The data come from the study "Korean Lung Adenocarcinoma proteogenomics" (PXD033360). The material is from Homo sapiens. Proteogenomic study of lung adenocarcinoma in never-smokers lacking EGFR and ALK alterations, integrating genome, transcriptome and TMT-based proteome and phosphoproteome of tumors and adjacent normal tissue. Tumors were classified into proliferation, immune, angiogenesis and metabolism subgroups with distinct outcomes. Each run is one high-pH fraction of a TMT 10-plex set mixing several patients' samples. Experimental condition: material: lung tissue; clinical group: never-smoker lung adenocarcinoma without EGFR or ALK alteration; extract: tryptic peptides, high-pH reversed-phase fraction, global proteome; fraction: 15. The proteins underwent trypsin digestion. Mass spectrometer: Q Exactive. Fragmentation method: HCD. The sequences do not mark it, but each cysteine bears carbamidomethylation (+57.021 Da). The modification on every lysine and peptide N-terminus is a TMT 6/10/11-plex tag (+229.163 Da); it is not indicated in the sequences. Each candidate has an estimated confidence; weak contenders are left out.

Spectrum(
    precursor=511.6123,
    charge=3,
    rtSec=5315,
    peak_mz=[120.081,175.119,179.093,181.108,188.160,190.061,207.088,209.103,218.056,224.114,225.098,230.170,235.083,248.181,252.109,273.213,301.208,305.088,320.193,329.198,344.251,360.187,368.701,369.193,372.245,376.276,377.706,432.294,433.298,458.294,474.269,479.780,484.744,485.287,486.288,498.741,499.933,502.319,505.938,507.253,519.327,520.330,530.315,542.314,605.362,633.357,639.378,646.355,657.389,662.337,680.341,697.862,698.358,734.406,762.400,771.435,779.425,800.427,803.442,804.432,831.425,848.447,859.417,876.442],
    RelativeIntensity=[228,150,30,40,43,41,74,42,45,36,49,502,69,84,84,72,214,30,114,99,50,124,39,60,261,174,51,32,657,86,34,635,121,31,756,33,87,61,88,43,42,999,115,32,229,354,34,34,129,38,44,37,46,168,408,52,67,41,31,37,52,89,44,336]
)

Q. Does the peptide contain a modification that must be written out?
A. None to report.

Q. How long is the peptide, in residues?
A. Peptide length = 10 residues.

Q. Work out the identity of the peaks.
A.
376.276 → y1
433.298 → y2
520.330 → y3
657.389 → y4
329.198 → y4++
771.435 → y5
301.208 → b1
372.245 → b2
486.288 → b3
633.357 → b4
762.400 → b5
876.442 → b6
507.253 → b7++
502.319 → y3-H2O
639.378 → y4-H2O
320.193 → y4-H2O++
377.706 → y5-NH3++
859.417 → b6-NH3
498.741 → b7-NH3++
273.213 → a1
344.251 → a2
458.294 → a3
605.362 → a4
734.406 → a5
848.447 → a6
505.938 → p-NH3+++
207.088 → int HS-H2O
224.114 → int NH-CO
225.098 → int HS
252.109 → int NH
120.081 → imm. F
230.170 → tag ion

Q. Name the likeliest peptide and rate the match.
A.
- AANFENHSGK (0.99)

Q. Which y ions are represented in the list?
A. y1, y2, y3, y4 and y5.

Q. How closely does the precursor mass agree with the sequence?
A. m/z calculated: 511.6122. Resulting error: +0.1 ppm.

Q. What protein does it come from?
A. Vinculin (VCL, P18206), residues 630 to 639.

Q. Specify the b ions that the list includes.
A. b1, b2, b3, b4, b5, b6 and b7.